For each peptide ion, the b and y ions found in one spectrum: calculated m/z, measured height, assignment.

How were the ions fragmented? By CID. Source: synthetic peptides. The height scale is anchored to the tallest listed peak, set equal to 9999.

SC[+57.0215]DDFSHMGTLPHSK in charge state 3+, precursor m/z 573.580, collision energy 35
186.106/57 "y3++"
234.145/128 "y2"
234.632/128 "y4++"
248.070/1039 "b2"
291.174/48 "y5++"
341.698/220 "y6++"
363.097/199 "b3"
370.208/57 "y7++"
371.204/315 "y3"
425.145/412 "b7++"
435.729/176 "y8++"
468.257/752 "y4"
478.124/352 "b4"
490.665/250 "b8++"
504.258/436 "y9++"
519.176/120 "b9++"
547.774/767 "y10++"
569.700/27 "b10++"
581.341/88 "y5"
621.308/847 "y11++"
625.192/97 "b5"
626.242/260 "b11++"
674.768/41 "b12++"
678.822/878 "y12++"
682.388/365 "y6"
712.224/85 "b6"
736.335/9999 "y13++"
739.410/1333 "y7"
743.298/790 "b13++"
786.814/241 "b14++"
816.351/489 "y14++"
849.283/170 "b7"
870.450/363 "y8"
980.324/74 "b8"
1007.509/5 "y9"
1037.345/36 "b9"
1094.541/7 "y10"
1138.393/19 "b10"

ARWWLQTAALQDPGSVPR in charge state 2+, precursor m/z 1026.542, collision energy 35
371.240/46 "y3"
414.225/12 "b3"
458.272/55 "y4"
515.294/43 "y5"
520.280/3 "y10++"
542.788/11 "b9++"
599.330/22 "b10++"
600.304/29 "b4"
606.323/5 "y12++"
612.346/9999 "y6"
663.359/6 "b11++"
670.352/20 "y13++"
713.388/42 "b5"
727.373/68 "y7"
769.399/14 "b13++"
841.426/77 "b15++"
841.447/77 "b6"
855.432/52 "y8"
890.960/8 "b16++"
939.487/12 "b17++"
942.494/73 "b7"
968.516/90 "y9"
1013.532/33 "b8"
1039.553/69 "y10"
1084.569/62 "b9"
1110.590/96 "y11"
1197.653/60 "b10"
1211.638/90 "y12"
1325.711/103 "b11"
1339.696/53 "y13"
1440.738/8759 "b12"
1452.781/61 "y14"
1537.791/14 "b13"
1594.812/6 "b14"
1638.860/15 "y15"
1681.844/17 "b15"
1780.913/40 "b16"
1824.939/48 "y16"
1877.966/19 "b17"
1981.040/2 "y17"

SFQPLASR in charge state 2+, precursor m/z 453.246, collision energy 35
175.119/104 "y1"
223.640/55 "y4++"
235.108/1819 "b2"
262.151/591 "y2"
272.166/36 "y5++"
333.188/447 "y3"
336.195/3442 "y6++"
363.166/3017 "b3"
409.730/58 "y7++"
446.272/140 "y4"
460.219/22 "b4"
543.325/9999 "y5"
573.303/235 "b5"
644.340/360 "b6"
671.383/3025 "y6"
731.372/52 "b7"
818.452/15 "y7"

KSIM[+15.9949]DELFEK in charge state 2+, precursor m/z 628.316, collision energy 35
216.134/318 "b2"
276.155/1189 "y2"
296.144/18 "b5++"
329.218/235 "b3"
333.179/35 "y5++"
390.692/106 "y6++"
417.207/106 "b7++"
423.224/1905 "y3"
464.210/207 "y7++"
476.254/300 "b4"
490.742/114 "b8++"
520.752/661 "y8++"
536.308/3237 "y4"
555.263/398 "b9++"
564.268/670 "y9++"
591.281/3894 "b5"
665.350/5576 "y5"
720.323/1572 "b6"
780.377/1925 "y6"
833.407/2575 "b7"
927.413/2217 "y7"
980.476/3586 "b8"
1040.497/2375 "y8"
1109.518/5141 "b9"
1127.529/9999 "y9"

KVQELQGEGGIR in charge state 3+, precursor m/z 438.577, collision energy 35
144.605/4 "y2++"
173.116/8 "y3++"
175.119/443 "y1"
201.627/158 "y4++"
228.171/352 "b2"
243.140/121 "b4++"
266.148/349 "y5++"
288.203/310 "y2"
294.659/2292 "y6++"
299.682/1229 "b5++"
345.224/1418 "y3"
356.229/2654 "b3"
358.688/2939 "y7++"
363.711/7861 "b6++"
392.222/1404 "b7++"
402.246/8324 "y4"
415.230/1143 "y8++"
456.743/2925 "b8++"
479.751/2722 "y9++"
485.254/3432 "b9++"
485.272/3432 "b4"
513.764/336 "b10++"
531.289/1306 "y5"
543.781/549 "y10++"
570.306/798 "b11++"
588.310/9999 "y6"
593.315/106 "y11++"
598.356/4091 "b5"
716.369/686 "y7"
726.414/2380 "b6"
783.436/406 "b7"
829.453/8 "y8"
912.479/32 "b8"
958.495/4 "y9"
1026.521/5 "b10"

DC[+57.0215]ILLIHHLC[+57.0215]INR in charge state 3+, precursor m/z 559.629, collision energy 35
175.119/28 "y1"
276.065/1323 "b2"
289.162/45 "y2"
338.184/81 "y5++"
389.149/806 "b3"
402.246/153 "y3"
406.713/596 "y6++"
433.234/16 "b7++"
475.243/2176 "y7++"
502.233/691 "b4"
531.785/1578 "y8++"
562.277/113 "y4"
588.327/2644 "y9++"
615.317/372 "b5"
638.320/118 "b10++"
644.869/9999 "y10++"
675.361/447 "y5"
694.862/30 "b11++"
701.411/9555 "y11++"
728.401/151 "b6"
751.884/75 "b12++"
781.426/62 "y12++"
812.420/594 "y6"
865.460/128 "b7"
949.478/183 "y7"
1002.519/99 "b8"
1062.562/40 "y8"
1115.603/10 "b9"
1175.647/17 "y9"

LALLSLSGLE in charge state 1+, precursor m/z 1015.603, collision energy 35
298.213/100 "b3"
318.166/153 "y3"
405.198/265 "y4"
411.297/347 "b4"
498.329/1378 "b5"
518.282/952 "y5"
605.314/2759 "y6"
611.413/2179 "b6"
698.445/1614 "b7"
718.398/4096 "y7"
755.466/5703 "b8"
831.482/4475 "y8"
868.550/9999 "b9"
902.519/293 "y9"

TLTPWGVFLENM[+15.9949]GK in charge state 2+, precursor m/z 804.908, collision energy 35
316.187/381 "b3"
351.170/74 "y3"
413.239/10 "b4"
427.707/12 "y7++"
465.213/445 "y4"
477.242/25 "y8++"
505.752/11 "y9++"
594.255/499 "y5"
598.792/287 "y10++"
599.319/287 "b5"
647.318/9999 "y11++"
656.340/122 "b6"
697.842/5190 "y12++"
707.339/583 "y6"
754.384/20 "y13++"
755.409/618 "b7"
854.408/1833 "y7"
902.477/293 "b8"
953.476/320 "y8"
1010.498/776 "y9"
1015.561/252 "b9"
1144.604/218 "b10"
1196.577/257 "y10"
1258.647/43 "b11"
1293.630/2040 "y11"
1394.677/302 "y12"
1405.682/90 "b12"
1462.703/46 "b13"

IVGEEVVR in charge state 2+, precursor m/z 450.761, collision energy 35
175.119/117 "y1"
213.160/2512 "b2"
270.181/109 "b3"
274.187/127 "y2"
316.174/7 "y5++"
344.685/24 "y6++"
373.256/146 "y3"
394.219/188 "y7++"
399.224/293 "b4"
502.298/484 "y4"
528.266/102 "b5"
627.335/81 "b6"
631.341/177 "y5"
688.362/9999 "y6"
726.403/163 "b7"
787.431/505 "y7"

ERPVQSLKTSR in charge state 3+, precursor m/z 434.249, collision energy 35
175.119/699 "y1"
182.103/109 "y3++"
241.640/185 "b4++"
246.150/1006 "y4++"
262.151/706 "y2"
286.151/1400 "b2"
302.692/833 "y5++"
305.669/952 "b5++"
346.208/1878 "y6++"
349.185/1092 "b6++"
363.199/9632 "y3"
383.204/858 "b3"
405.727/293 "b7++"
410.238/543 "y7++"
459.772/257 "y8++"
469.775/72 "b8++"
482.272/2497 "b4"
491.294/9999 "y4"
508.298/4894 "y9++"
520.298/265 "b9++"
563.814/227 "b10++"
586.349/201 "y10++"
604.378/1765 "y5"
610.331/1715 "b5"
691.410/3523 "y6"
697.363/2699 "b6"
810.447/2901 "b7"
819.468/366 "y7"
918.537/60 "y8"
938.542/85 "b8"
1015.589/35 "y9"

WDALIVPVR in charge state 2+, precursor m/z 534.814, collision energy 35
175.119/108 "y1"
274.187/142 "y2"
292.200/11 "y5++"
302.114/2146 "b2"
348.742/7 "y6++"
371.240/3711 "y3"
373.151/2976 "b3"
384.261/82 "y7++"
470.309/8754 "y4"
486.235/4765 "b4"
583.393/9999 "y5"
599.319/4189 "b5"
696.477/2600 "y6"
698.387/1870 "b6"
767.514/3581 "y7"
795.440/32 "b7"
882.541/339 "y8"
894.508/67 "b8"